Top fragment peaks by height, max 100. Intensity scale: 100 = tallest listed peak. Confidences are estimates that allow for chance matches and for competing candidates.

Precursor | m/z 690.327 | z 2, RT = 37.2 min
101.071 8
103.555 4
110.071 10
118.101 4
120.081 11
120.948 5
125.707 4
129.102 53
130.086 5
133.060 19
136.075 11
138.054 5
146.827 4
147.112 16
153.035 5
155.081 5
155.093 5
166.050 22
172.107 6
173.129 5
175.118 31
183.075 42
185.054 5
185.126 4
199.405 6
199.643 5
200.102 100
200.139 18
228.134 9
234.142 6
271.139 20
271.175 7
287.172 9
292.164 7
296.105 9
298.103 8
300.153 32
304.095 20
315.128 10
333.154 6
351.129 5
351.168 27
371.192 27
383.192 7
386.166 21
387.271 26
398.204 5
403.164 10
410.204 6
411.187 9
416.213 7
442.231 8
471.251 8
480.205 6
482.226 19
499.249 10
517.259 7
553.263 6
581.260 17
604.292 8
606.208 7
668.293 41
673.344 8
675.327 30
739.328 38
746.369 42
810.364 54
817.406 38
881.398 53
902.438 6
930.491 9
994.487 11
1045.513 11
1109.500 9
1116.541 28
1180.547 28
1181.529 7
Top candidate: AQADLAAASTEM(ox)GK
Match probability: 99%
Other contenders: -
PTMs: oxidation on M12 | Molecular formula: C55H94N16O23S | Intensity explained: 68% | Bond coverage: 11 of 13 | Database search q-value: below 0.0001 | Taxon: Mytilus edulis | Order not fixed by the main ion series: A1-Q2, M12-G13
What each peak is:
200.102: b2
810.364: y8
881.398: y9
129.102: y1-H2O
183.075: b2-NH3
746.369: y8-CH4SO
668.293: y6
817.406: y9-CH4SO
739.328: y7
300.153: int ADL
675.327: y7-CH4SO
1180.547: y12
351.168: y3
371.192: int ADLA
386.166: b4
271.139: b3
482.226: b5-NH3
581.260: y5
147.112: y1
994.487: y10
1045.513: y11-CH4SO
315.128: int QAD
499.249: b5
930.491: y10-CH4SO
1109.500: y11
287.172: y3-CH4SO
604.292: y6-CH4SO
101.071: immonium Q
471.251: a5
416.213: y4-CH4SO
517.259: y5-CH4SO
553.263: b6-NH3
480.205: y4
172.107: a2
130.086: y1-NH3
185.126: int LA

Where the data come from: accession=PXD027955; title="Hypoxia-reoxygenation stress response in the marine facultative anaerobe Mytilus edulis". The sample comes from Mytilus edulis. Recorded for this sample: material: digestive gland mitochondria; extract: phosphoprotein enrichment; treatment: normoxic control. The protease used was trypsin. Spectra from Q Exactive.